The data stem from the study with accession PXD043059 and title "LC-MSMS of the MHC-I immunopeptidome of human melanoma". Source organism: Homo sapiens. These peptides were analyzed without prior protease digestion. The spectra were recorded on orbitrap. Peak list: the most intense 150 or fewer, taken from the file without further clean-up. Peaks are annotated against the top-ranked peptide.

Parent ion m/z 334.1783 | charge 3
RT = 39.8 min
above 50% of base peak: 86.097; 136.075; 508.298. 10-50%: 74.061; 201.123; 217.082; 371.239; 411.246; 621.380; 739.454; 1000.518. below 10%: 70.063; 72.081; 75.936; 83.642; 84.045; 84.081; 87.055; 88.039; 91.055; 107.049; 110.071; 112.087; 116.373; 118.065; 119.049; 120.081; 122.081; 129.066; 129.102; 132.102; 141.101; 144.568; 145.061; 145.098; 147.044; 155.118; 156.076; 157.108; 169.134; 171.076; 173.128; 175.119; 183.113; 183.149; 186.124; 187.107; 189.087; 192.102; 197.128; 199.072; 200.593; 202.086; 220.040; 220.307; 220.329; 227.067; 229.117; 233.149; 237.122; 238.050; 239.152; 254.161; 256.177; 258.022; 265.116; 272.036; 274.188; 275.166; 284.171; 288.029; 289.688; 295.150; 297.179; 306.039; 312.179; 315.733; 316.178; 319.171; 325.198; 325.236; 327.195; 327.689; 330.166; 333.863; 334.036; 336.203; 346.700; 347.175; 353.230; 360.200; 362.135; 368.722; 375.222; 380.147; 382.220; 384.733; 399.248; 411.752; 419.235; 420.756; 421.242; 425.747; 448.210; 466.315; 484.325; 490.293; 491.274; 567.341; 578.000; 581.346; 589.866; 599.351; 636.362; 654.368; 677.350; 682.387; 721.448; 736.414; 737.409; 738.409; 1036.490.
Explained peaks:
immonium P: 70.063
immonium V: 72.081
immonium T: 74.061
immonium L/I: 86.097
immonium D: 88.039
immonium H: 110.071
immonium R-NH3: 112.087
immonium Y: 136.075
y1: 156.076
internal-PV-CO: 169.134
internal-TD-CO: 189.087
internal-PV: 197.128
internal-TD-H2O: 199.072
internal-DL-CO: 201.123
internal-TD: 217.082
internal-DL: 229.117
a2: 237.122
internal-VR: 256.177
b2: 265.116
y2-NH3: 295.150
y2: 312.179
internal-TDL: 330.166
internal-PVR: 353.230
y6-NH3^2: 360.200
b3-H2O: 362.135
b3: 380.147
y3: 411.246
y7^2: 419.235
internal-LPVR: 466.315
y4-NH3: 491.274
y4: 508.298
y5: 621.380
y6: 736.414
prec: 1000.518
Assignment: YTDLPVRH
Estimated confidence: 99%
Lower-ranked matches: none found
Modified residues: none
Chemical formula: C45H69N13O13
Theoretical neutral mass: 999.5138 Da
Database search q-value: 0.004
From protein: Activating signal cointegrator 1 complex subunit 3 (ASCC3, Q8N3C0)
Position in protein: 1855-1862
Stretches of unproven order: none